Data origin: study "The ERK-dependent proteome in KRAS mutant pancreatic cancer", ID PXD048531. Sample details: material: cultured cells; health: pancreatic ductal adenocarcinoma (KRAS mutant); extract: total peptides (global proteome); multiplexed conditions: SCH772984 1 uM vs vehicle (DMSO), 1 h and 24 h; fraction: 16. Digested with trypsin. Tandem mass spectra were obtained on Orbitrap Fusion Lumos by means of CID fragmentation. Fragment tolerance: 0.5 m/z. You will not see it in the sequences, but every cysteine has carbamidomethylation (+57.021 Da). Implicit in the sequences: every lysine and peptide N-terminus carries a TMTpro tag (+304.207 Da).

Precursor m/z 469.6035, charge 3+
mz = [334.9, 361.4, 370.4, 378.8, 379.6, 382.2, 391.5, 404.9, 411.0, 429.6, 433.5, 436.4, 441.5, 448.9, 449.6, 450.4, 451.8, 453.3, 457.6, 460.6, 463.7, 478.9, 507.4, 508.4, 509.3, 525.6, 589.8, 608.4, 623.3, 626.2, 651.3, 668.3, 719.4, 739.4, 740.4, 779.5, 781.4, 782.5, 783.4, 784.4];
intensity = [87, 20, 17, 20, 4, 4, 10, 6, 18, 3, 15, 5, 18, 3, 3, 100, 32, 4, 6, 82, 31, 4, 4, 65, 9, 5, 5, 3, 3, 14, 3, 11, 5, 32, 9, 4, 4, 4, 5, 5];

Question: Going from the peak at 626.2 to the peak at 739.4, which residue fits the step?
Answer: The residue matching the gap of 113.2 is leucine or isoleucine (L/I), residue mass 113.1.

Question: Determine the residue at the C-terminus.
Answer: Lysine, written K.

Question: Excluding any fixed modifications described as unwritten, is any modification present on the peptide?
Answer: No, there is none to report.

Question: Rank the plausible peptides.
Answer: YASLCGK (prob. 90%)

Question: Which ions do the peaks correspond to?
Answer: y3^2+ 334.9, b4-H2O^2+ 361.4, b4^2+ 370.4, y4^2+ 391.5, b5-H2O^2+ 441.5, b5^2+ 450.4, precursor-H2O^3+ 463.7, b6^2+ 478.9, y2 508.4, y2 13C 509.3, b3 626.2, y3-NH3 651.3, y3 668.3, b4 739.4, b4 13C 740.4, y4 781.4

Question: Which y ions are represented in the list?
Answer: y2, y3 and y4.

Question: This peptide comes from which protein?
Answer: Serine/threonine-protein kinase mTOR (MTOR, P42345), residues 1656 to 1662.

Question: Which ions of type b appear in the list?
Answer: b3, b4, b5 and b6.